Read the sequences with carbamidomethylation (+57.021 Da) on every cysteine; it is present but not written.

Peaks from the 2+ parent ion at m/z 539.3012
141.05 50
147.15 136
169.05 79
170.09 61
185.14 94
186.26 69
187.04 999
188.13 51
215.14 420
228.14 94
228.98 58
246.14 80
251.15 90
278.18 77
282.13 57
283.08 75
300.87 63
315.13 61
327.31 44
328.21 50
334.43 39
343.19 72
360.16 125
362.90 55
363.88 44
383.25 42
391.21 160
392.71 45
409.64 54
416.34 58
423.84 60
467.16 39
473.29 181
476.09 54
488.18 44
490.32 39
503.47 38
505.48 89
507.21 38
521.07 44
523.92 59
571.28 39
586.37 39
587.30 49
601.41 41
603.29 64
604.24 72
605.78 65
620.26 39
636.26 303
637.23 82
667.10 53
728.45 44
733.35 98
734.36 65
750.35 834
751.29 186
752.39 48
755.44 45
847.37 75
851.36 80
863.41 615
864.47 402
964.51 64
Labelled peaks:
| m/z | ion |
|---|---|
| 147.15 | y1 +K |
| 246.14 | y2 +V |
| 360.16 | y3 +N |
| 473.29 | y4 +L |
| 636.26 | y5 +Y |
| 750.35 | y6 +N |
| 863.41 | y7 +I |
| 215.14 | b2 +DV |
| 328.21 | b3 +I |
| 228.14 | y2-18 |
| 343.19 | y3-17 |
| 733.35 | y6-17 |
| 587.30 | b5-18 |
| 187.04 | a2 |
| 637.23 | y5 isotope |
| 751.29 | y6 isotope |
| 864.47 | y7 isotope |
Match: DVINYLNVK
Confidence: high
Precursor mass error: +1.1 ppm | Share of listed intensity explained: 63% | Cleavages seen: 7 of 8 | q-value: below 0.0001 | Source protein: Acetylglutamate kinase (argB, D6GTX9) | Protein's organism: Filifactor alocis | Residues whose order the peaks leave open: D1-V2

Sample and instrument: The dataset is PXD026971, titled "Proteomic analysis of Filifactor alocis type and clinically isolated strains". The sample was sourced from Filifactor alocis. For digestion, trypsin was used. Mass spectrometer: Orbitrap Fusion. Fragmentation method: HCD. Fragments were measured at unit resolution, so match them within 0.5 m/z.